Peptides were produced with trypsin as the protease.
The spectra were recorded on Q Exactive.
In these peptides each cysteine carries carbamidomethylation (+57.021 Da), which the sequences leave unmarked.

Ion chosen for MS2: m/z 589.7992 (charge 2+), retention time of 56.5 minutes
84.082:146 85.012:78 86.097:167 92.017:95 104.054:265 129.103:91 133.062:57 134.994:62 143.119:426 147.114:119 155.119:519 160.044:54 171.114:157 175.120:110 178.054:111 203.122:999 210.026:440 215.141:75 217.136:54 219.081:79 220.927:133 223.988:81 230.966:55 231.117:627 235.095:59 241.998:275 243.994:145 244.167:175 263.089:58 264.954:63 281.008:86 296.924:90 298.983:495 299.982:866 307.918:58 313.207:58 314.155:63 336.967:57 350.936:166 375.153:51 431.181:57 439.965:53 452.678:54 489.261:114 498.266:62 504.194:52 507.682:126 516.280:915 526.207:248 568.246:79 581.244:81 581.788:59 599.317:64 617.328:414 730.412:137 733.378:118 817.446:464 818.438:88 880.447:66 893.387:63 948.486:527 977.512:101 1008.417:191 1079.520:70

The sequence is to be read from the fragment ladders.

The precursor appears at m/z 589.7992 with charge 2+; its neutral mass is 1177.584 Da.

The y series is read from the C-terminus and starts from water plus a proton (19.018):
y1 147.114: +128.096 = K
y 516.280: +369.166 = a stretch of undetermined residues
y 617.328: +101.048 = T
y 730.412: +113.084 = L/I
y 817.446: +87.034 = S
y 948.486: +131.040 = M
y 1079.520: +131.034 = M
What is left from the last y ion to MH+: 99.07 = V

Combined: VMMSLT[369.166 Da]K. These steps give only the mass of each gap. L = Leu or Ile.

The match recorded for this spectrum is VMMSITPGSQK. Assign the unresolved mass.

369.166 = PGSQ (calculated 369.165)
Total: 1177.584 Da calculated, 1177.584 Da from the precursor.

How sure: almost certain
Assigned peaks:
y1 147.114
y5 516.280
y6 617.328
y7 730.412
y8 817.446
y9 948.486
y10 1079.520
b2 231.117
y1-H2O 129.103
y5-H2O 498.266
y6-H2O 599.317
b4-H2O 431.181
a2 203.122
int(IT) 215.141
int(MS) 219.081
int(MM-CO) 235.095
int(MM) 263.089
imm(K-NH3) 84.082
imm(L/I) 86.097
imm(M) 104.054